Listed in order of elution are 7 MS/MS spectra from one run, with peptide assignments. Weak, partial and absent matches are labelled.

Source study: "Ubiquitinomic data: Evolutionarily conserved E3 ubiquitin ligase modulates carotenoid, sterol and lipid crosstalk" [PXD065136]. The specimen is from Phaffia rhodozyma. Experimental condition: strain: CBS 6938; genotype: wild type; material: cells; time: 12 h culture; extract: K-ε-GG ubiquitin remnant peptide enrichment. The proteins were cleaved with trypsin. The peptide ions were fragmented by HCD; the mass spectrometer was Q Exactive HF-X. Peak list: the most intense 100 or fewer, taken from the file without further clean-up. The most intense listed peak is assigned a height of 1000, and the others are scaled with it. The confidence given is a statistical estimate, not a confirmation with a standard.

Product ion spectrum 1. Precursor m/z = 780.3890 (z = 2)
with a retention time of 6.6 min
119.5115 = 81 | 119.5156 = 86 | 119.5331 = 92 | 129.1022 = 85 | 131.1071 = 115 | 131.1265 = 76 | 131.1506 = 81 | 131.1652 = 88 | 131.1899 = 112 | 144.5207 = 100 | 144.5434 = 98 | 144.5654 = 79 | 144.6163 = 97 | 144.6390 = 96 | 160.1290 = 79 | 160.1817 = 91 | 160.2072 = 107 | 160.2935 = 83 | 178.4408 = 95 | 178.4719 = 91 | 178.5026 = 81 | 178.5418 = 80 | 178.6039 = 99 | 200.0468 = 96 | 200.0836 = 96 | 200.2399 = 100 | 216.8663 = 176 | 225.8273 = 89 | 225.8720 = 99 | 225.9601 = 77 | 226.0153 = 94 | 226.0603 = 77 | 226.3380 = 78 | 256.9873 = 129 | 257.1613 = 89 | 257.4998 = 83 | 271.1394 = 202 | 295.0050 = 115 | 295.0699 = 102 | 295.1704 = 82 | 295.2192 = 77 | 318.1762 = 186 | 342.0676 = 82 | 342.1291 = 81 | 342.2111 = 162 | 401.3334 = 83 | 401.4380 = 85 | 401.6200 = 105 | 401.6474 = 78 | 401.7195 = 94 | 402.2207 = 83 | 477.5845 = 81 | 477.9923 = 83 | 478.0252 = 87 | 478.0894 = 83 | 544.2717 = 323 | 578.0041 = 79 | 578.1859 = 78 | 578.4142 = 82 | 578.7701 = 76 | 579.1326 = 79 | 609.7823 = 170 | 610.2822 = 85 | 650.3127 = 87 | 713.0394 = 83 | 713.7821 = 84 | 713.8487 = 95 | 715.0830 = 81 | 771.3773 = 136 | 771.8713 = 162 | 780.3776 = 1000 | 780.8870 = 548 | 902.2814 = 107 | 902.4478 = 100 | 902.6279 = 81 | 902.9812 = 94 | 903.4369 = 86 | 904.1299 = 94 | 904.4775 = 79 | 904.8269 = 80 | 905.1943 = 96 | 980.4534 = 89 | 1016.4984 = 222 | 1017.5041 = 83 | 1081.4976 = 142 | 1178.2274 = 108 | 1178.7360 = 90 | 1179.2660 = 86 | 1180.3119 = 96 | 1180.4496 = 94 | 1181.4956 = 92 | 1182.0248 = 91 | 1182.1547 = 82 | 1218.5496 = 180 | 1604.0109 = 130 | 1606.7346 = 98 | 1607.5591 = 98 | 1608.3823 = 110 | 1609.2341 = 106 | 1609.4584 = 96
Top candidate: VK[GG]HTHNANPEGNK
Confidence: 99%
Source protein: 60s ribosomal protein l18 (A0A0F7SM17) | Taxon: Phaffia rhodozyma
Matched peaks:
| m/z | ion |
|---|---|
| 129.1022 | y1-18 |
| 318.1762 | y3 |
| 342.2111 | b2 |
| 544.2717 | y5 |
| 609.7823 | y11^2+ |
| 610.2822 | y11^2+ iso1 |
| 650.3127 | b11^2+ |
| 771.3773 | parent-18^2+ |
| 771.8713 | parent-17^2+ |
| 902.4478 | b7 |
| 980.4534 | y9 |
| 1016.4984 | b8 |
| 1017.5041 | b8 iso1 |
| 1081.4976 | y10 |
| 1218.5496 | y11 |

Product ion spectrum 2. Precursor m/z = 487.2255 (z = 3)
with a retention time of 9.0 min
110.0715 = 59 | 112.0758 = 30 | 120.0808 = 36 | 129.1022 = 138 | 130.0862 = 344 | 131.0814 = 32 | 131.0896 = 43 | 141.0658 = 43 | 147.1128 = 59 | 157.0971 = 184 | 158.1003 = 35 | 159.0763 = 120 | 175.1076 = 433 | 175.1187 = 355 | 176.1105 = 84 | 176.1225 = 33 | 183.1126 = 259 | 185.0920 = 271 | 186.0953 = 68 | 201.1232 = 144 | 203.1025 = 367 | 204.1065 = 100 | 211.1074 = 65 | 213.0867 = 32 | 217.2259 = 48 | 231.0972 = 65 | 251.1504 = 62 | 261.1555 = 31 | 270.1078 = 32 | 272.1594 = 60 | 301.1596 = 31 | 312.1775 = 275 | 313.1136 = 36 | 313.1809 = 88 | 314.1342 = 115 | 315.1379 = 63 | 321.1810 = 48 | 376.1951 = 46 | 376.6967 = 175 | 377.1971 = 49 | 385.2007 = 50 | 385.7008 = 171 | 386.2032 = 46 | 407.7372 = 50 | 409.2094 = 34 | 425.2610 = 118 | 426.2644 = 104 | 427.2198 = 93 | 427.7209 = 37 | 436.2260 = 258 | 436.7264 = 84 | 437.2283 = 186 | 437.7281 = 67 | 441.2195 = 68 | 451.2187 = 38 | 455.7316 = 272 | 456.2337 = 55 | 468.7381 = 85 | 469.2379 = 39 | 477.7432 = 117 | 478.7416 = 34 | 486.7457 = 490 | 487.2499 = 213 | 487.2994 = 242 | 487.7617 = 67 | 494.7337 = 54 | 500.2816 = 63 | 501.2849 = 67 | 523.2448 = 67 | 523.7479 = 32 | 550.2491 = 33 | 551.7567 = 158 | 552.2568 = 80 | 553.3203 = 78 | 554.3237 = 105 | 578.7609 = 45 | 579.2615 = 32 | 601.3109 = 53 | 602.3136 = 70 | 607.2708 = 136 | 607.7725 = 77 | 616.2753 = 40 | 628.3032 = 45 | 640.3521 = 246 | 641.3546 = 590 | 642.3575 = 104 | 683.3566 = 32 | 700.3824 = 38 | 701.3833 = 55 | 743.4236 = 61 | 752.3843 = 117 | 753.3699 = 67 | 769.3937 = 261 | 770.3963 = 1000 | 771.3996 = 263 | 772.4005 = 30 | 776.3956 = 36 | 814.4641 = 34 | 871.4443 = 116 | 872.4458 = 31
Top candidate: EVEGGSMSK[GG]EHR
Confidence: 99%
Source protein: Uncharacterized conserved protein (A0A0F7SXA9) | Taxon: Phaffia rhodozyma
Matched peaks:
| m/z | ion |
|---|---|
| 110.0715 | Imm-H |
| 175.1187 | y1 |
| 176.1225 | y1 iso1 |
| 201.1232 | a2 |
| 211.1074 | b2-18 |
| 312.1775 | y2 |
| 313.1809 | y2 iso1 |
| 376.6967 | y5-18^2+ |
| 377.1971 | y5-18^2+ iso1 |
| 385.7008 | y5^2+ |
| 386.2032 | y5^2+ iso1 |
| 441.2195 | y3 |
| 451.2187 | y6^2+ |
| 494.7337 | y7^2+ |
| 523.2448 | y8^2+ |
| 523.7479 | y8^2+ iso1 |
| 551.7567 | y9^2+ |
| 552.2568 | y9^2+ iso1 |
| 607.2708 | y10-18^2+ |
| 607.7725 | y10-18^2+ iso1 |
| 616.2753 | y10^2+ |
| 683.3566 | y4 |
| 752.3843 | y5-18 |
| 753.3699 | y5-17 |
| 770.3963 | y5 |
| 771.3996 | y5 iso1 |
| 772.4005 | y5 iso2 |

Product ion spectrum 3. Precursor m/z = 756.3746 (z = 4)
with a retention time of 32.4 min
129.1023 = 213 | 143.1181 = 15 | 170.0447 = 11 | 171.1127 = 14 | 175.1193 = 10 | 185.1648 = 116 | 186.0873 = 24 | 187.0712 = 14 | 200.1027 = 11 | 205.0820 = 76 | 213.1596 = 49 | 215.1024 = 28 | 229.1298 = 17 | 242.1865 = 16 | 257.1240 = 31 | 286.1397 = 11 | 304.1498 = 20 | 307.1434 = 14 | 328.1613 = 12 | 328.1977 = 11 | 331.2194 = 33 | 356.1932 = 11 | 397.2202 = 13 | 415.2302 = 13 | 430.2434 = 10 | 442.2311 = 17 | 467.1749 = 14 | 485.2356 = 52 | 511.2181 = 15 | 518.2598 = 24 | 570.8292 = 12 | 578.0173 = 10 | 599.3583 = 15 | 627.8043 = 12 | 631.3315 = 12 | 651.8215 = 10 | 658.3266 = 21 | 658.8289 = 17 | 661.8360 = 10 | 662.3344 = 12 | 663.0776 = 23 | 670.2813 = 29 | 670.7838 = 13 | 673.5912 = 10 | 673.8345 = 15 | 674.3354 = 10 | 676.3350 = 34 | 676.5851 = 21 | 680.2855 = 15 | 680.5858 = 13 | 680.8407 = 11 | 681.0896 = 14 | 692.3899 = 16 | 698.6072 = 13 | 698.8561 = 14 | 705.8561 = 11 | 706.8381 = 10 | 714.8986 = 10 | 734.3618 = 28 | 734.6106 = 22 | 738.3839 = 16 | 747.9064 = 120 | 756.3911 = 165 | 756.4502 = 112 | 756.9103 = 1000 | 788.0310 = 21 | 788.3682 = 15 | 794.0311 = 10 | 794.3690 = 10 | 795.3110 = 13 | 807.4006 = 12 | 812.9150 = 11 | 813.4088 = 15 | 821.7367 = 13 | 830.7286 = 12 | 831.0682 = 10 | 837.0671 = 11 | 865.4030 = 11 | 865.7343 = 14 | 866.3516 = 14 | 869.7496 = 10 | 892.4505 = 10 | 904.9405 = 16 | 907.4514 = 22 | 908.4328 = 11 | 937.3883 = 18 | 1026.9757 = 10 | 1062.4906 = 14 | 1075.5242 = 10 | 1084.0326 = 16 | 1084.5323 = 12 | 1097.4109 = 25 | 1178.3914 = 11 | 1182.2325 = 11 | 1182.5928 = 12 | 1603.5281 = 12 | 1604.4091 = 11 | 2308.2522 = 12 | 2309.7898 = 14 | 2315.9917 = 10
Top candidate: VIKPEDHSESSLSSKPQGNEK[GG]AGGAAVDA
Confidence: 90%
Source protein: Ammonium transporter (AMT1, A0A0F7SN95) | Taxon: Phaffia rhodozyma
Matched peaks:
| m/z | ion |
|---|---|
| 185.1648 | a2 |
| 186.0873 | internal AGG |
| 187.0712 | y2-18 |
| 200.1027 | internal GAA |
| 205.0820 | y2 |
| 213.1596 | b2 |
| 257.1240 | internal AGGA |
| 286.1397 | y3-18 |
| 304.1498 | y3 |
| 485.2356 | y6-18 |
| 518.2598 | b9^2+ |
| 661.8360 | b12^2+ |
| 662.3344 | b12^2+ iso1 |
| 812.9150 | b15^2+ |
| 821.7367 | b22^3+ |
| 907.4514 | y18^2+ |
| 1075.5242 | b20^2+ |

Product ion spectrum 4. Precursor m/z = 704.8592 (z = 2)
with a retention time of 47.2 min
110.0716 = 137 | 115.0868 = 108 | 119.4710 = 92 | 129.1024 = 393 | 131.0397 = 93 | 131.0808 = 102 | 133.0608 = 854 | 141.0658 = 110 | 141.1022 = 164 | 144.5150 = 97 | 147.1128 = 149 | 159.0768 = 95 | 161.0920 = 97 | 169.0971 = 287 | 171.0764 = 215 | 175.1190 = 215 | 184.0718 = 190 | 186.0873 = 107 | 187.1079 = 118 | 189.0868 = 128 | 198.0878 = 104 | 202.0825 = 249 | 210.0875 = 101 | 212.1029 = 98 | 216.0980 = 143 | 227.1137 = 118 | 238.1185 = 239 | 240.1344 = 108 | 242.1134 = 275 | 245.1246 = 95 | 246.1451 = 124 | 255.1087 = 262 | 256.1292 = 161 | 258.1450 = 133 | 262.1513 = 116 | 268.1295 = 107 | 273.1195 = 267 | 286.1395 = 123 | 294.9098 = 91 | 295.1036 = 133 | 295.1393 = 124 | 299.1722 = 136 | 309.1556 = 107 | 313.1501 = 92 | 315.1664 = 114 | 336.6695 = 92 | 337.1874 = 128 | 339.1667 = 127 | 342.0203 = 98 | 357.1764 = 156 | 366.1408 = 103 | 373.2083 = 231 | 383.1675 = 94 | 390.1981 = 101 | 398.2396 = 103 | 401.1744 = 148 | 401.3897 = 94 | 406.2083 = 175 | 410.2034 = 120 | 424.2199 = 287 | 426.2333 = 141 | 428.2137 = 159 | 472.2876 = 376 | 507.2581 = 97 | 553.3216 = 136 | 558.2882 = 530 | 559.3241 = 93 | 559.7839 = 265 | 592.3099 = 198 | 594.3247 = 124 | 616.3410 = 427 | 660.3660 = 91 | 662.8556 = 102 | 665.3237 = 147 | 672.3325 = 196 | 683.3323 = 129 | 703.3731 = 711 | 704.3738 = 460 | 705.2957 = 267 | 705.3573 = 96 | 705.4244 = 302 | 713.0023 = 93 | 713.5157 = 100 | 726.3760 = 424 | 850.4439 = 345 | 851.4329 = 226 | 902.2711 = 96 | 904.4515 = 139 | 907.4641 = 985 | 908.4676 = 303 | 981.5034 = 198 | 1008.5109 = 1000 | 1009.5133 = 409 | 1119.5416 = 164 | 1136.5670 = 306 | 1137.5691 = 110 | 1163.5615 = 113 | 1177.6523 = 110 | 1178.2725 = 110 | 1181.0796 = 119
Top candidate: TSAPAPSAPAPASGLN
Confidence: 99%
Source protein: Translocase of outer mitochondrial membrane complex, subunit TOM20 (A0A0F7SGB6) | Taxon: Phaffia rhodozyma
Matched peaks:
| m/z | ion |
|---|---|
| 133.0608 | y1 |
| 161.0920 | a2 |
| 171.0764 | b2-18 |
| 189.0868 | b2 |
| 198.0878 | internal ASG-18 |
| 216.0980 | internal ASG |
| 238.1185 | internal SAP-18 |
| 240.1344 | internal APA |
| 242.1134 | b3-18 |
| 246.1451 | y2 |
| 256.1292 | internal SAP |
| 258.1450 | internal SGL |
| 286.1395 | y3-17 |
| 313.1501 | internal PASG |
| 337.1874 | internal APAP |
| 339.1667 | b4-18 |
| 357.1764 | b4 |
| 390.1981 | y4 |
| 410.2034 | b5-18 |
| 424.2199 | internal PAPSA |
| 426.2333 | internal PASGL |
| 428.2137 | b5 |
| 507.2581 | b6-18 |
| 558.2882 | y6 |
| 665.3237 | b8-18 |
| 683.3323 | b8 |
| 726.3760 | y8 |
| 851.4329 | b10 |
| 981.5034 | y11 |
| 1163.5615 | b14 |

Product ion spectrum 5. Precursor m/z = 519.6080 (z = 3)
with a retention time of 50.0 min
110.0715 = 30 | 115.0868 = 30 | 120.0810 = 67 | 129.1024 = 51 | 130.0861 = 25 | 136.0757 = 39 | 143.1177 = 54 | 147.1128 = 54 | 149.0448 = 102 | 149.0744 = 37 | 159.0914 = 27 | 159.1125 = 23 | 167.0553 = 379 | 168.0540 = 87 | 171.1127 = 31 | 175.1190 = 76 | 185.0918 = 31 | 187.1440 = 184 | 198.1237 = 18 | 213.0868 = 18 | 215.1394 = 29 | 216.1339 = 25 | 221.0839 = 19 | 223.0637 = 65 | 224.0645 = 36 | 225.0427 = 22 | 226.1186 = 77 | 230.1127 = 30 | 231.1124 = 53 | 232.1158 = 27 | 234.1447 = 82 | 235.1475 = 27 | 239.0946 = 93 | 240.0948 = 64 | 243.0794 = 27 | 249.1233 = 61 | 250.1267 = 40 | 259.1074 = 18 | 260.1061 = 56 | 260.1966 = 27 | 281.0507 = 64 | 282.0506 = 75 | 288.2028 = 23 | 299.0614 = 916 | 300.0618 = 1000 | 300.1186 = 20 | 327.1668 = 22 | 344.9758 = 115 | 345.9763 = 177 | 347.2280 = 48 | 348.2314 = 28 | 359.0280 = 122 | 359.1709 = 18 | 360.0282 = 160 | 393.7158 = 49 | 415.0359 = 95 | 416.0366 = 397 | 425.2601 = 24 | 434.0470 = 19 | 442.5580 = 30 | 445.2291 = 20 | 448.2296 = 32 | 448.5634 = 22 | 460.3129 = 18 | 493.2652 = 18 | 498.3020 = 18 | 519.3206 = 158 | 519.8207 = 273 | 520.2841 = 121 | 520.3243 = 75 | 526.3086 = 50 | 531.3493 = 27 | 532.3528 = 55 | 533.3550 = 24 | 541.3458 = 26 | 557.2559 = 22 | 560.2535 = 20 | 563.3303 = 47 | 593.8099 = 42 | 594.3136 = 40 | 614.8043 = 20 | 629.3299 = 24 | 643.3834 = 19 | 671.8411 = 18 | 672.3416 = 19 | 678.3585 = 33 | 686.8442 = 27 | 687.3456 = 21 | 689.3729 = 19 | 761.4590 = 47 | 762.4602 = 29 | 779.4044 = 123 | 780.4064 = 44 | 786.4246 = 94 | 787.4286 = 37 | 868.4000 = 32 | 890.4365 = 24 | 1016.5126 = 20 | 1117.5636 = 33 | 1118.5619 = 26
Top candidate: TIPQTTEPYTHLR
Confidence: 90%
Source protein: Allantoicase (A0A0F7SUX7) | Taxon: Phaffia rhodozyma
Matched peaks:
| m/z | ion |
|---|---|
| 110.0715 | Imm-H |
| 136.0757 | Imm-Y |
| 175.1190 | y1 |
| 187.1440 | a2 |
| 215.1394 | b2 |
| 288.2028 | y2 |
| 393.7158 | y6^2+ |
| 425.2601 | y3 |
| 448.2296 | y11^3+ |
| 448.5634 | y11^3+ iso1 |
| 526.3086 | y4 |
| 614.8043 | y10-17^2+ |
| 671.8411 | y11^2+ |
| 672.3416 | y5-17 |
| 689.3729 | y5 |
| 786.4246 | y6 |
| 787.4286 | y6 iso1 |
| 1016.5126 | y8 |
| 1117.5636 | y9 |
| 1118.5619 | y9 iso1 |

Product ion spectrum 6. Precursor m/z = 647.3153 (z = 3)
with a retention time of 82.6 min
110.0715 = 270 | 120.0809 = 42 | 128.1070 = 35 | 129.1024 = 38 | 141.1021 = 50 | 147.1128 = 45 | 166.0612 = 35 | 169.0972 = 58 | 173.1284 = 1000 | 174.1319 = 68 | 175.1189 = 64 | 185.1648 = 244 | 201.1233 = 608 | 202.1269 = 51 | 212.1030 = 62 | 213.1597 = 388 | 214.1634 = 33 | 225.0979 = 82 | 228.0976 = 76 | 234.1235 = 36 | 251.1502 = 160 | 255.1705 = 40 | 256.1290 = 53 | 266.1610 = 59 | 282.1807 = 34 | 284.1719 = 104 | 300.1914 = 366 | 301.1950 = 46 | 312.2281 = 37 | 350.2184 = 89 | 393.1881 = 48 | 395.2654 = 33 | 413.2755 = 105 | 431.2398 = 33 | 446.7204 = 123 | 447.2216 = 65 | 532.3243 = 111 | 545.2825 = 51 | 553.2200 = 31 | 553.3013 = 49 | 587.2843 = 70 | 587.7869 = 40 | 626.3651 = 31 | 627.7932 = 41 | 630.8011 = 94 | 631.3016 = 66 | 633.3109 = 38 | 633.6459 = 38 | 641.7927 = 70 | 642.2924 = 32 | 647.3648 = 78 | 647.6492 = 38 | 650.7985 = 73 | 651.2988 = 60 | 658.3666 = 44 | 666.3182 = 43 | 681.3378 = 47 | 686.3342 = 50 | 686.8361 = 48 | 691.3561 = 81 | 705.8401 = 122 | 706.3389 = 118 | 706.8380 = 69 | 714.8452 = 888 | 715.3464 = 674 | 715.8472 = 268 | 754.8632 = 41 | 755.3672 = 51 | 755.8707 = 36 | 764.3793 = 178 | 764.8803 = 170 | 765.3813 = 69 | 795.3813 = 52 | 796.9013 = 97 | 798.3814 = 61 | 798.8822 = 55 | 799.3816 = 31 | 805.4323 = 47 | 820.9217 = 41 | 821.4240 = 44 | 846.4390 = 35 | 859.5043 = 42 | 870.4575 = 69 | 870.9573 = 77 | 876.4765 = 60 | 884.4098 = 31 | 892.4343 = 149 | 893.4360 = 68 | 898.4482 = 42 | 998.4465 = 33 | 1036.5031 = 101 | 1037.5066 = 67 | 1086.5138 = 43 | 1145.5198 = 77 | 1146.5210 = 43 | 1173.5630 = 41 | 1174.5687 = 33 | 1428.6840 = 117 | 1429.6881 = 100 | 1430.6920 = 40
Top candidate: [Carbamyl]-TTVSHWVGHPNFEMVR
Confidence: 35%
Matched peaks:
| m/z | ion |
|---|---|
| 110.0715 | Imm-H |
| 120.0809 | Imm-F |
| 175.1189 | y1 |
| 228.0976 | b2-18 |
| 446.7204 | y7^2+ |
| 447.2216 | y7^2+ iso1 |
| 681.3378 | y5 |
| 686.3342 | y11^2+ |
| 686.8361 | y11^2+ iso1 |
| 754.8632 | y12^2+ |
| 755.3672 | y12^2+ iso1 |
| 755.8707 | y12^2+ iso2 |
| 795.3813 | y6 |
| 798.3814 | y13^2+ |
| 798.8822 | y13^2+ iso1 |
| 799.3816 | y13^2+ iso2 |
| 892.4343 | y7 |
| 893.4360 | y7 iso1 |
| 1086.5138 | y9 |

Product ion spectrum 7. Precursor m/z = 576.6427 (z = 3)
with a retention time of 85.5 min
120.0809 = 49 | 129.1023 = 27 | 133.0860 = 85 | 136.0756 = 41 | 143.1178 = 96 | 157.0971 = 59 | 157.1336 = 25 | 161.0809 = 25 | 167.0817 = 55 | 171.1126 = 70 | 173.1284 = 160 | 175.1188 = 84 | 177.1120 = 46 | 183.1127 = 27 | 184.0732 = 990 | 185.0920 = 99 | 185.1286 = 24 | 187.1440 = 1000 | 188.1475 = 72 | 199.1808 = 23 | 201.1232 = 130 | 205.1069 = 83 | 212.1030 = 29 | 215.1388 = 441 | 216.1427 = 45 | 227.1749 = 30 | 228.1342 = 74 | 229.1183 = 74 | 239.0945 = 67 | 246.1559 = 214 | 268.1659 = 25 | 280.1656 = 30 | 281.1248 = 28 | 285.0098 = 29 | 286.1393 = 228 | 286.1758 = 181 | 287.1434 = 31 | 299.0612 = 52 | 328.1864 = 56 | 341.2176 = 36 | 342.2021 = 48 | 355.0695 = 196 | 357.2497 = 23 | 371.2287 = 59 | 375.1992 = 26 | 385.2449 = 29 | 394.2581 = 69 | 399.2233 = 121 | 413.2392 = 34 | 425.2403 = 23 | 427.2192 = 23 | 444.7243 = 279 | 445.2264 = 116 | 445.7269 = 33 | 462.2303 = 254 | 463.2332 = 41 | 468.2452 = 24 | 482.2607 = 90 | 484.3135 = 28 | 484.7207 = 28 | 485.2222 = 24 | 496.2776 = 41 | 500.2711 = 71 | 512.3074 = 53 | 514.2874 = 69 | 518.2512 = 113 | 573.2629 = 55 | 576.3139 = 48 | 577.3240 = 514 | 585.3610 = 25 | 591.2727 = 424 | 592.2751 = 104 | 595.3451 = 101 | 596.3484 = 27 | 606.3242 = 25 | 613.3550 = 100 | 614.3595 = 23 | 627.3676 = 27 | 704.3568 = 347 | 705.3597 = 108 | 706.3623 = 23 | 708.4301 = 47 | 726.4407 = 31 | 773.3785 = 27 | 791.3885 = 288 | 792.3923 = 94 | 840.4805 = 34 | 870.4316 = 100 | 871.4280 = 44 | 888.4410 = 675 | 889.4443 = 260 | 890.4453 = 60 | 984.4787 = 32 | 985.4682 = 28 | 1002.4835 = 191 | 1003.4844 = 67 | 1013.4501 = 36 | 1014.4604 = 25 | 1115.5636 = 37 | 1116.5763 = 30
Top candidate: TLAVDLLNPSIESEAR
Confidence: 99%
Source protein: 40S ribosomal protein S27 (A0A0F7SQY3) | Taxon: Phaffia rhodozyma
Matched peaks:
| m/z | ion |
|---|---|
| 143.1178 | internal AV-28 |
| 157.0971 | internal PS-28 |
| 157.1336 | internal LA-28 |
| 167.0817 | internal PS-18 |
| 171.1126 | internal AV |
| 173.1284 | internal SI-28 |
| 175.1188 | y1 |
| 183.1127 | internal SI-18 |
| 185.0920 | internal PS |
| 185.1286 | internal LA |
| 187.1440 | a2 |
| 188.1475 | a2 iso1 |
| 199.1808 | internal LL-28 |
| 201.1232 | internal SI |
| 212.1030 | internal NP |
| 215.1388 | b2 |
| 216.1427 | b2 iso1 |
| 227.1749 | internal LL |
| 228.1342 | internal LN |
| 229.1183 | internal DL |
| 246.1559 | y2 |
| 268.1659 | b3-18 |
| 286.1393 | internal AVD |
| 286.1758 | b3 |
| 287.1434 | internal AVD iso1 |
| 328.1864 | internal VDL |
| 341.2176 | internal LLN |
| 342.2021 | internal DLL |
| 357.2497 | a4 |
| 375.1992 | y3 |
| 385.2449 | b4 |
| 399.2233 | internal LAVD |
| 427.2192 | internal PSIE |
| 444.7243 | y8^2+ |
| 445.2264 | y8^2+ iso1 |
| 445.7269 | y8^2+ iso2 |
| 462.2303 | y4 |
| 463.2332 | y4 iso1 |
| 482.2607 | b5-18 |
| 500.2711 | b5 |
| 573.2629 | y5-18 |
| 585.3610 | a6 |
| 591.2727 | y5 |
| 592.2751 | y5 iso1 |
| 595.3451 | b6-18 |
| 596.3484 | b6-18 iso1 |
| 613.3550 | b6 |
| 614.3595 | b6 iso1 |
| 704.3568 | y6 |
| 705.3597 | y6 iso1 |
| 706.3623 | y6 iso2 |
| 708.4301 | b7-18 |
| 726.4407 | b7 |
| 773.3785 | y7-18 |
| 791.3885 | y7 |
| 792.3923 | y7 iso1 |
| 840.4805 | b8 |
| 870.4316 | y8-18 |
| 871.4280 | y8-18 iso1 |
| 888.4410 | y8 |
| 889.4443 | y8 iso1 |
| 890.4453 | y8 iso2 |
| 984.4787 | y9-18 |
| 1002.4835 | y9 |
| 1003.4844 | y9 iso1 |
| 1115.5636 | y10 |
| 1116.5763 | y10 iso1 |